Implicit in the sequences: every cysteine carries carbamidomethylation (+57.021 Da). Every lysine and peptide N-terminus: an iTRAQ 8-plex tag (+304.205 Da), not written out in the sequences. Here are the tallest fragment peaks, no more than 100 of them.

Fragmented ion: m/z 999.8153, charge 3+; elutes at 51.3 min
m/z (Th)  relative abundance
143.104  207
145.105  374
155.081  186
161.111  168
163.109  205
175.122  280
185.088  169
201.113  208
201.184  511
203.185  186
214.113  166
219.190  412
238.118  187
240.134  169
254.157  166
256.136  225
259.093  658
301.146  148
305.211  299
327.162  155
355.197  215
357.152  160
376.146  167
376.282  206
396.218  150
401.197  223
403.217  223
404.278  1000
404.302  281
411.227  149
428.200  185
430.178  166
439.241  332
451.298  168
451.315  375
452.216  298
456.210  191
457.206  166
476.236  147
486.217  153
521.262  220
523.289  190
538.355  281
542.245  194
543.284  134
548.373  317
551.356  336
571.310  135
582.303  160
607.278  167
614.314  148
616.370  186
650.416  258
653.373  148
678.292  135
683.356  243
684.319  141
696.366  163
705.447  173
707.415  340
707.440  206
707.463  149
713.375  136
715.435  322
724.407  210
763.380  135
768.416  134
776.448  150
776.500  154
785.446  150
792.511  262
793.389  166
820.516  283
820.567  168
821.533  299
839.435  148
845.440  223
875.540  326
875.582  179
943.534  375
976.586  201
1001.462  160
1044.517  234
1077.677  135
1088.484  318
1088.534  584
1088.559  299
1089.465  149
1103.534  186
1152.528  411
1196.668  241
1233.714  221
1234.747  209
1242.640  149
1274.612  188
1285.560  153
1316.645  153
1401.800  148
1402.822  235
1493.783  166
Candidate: VPDVPMPGVAGGMFSVPYDVAGM[Oxidation]PMR (80%); alternatively VPDVPMPGVAGGMFSVPYDVAGMPM[Oxidation]R (10%)
Protein match: Polyadenylate-binding protein (Ahy_B10g103251, A0A444X3D0) | Protein positions: 519-544 | Measured neutral mass: 2996.424 Da
Peak assignments (best match):
175.122: y1
403.217: y3
607.278: y5
1152.528: y10
404.278: b1
616.370: b3
715.435: b4
943.534: b6
1196.668: b9
543.284: y5-CH4SO
614.314: y6-CH4SO
713.375: y7-CH4SO
1088.534: y10-CH4SO
376.282: a1
305.211: whole tag

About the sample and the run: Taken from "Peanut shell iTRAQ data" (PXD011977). Origin (species): Arachis hypogaea. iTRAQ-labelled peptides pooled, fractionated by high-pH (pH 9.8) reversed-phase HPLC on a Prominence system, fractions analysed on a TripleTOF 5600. The enzyme used for digestion was trypsin. The mass spectrometer used for acquisition was TripleTOF 5600.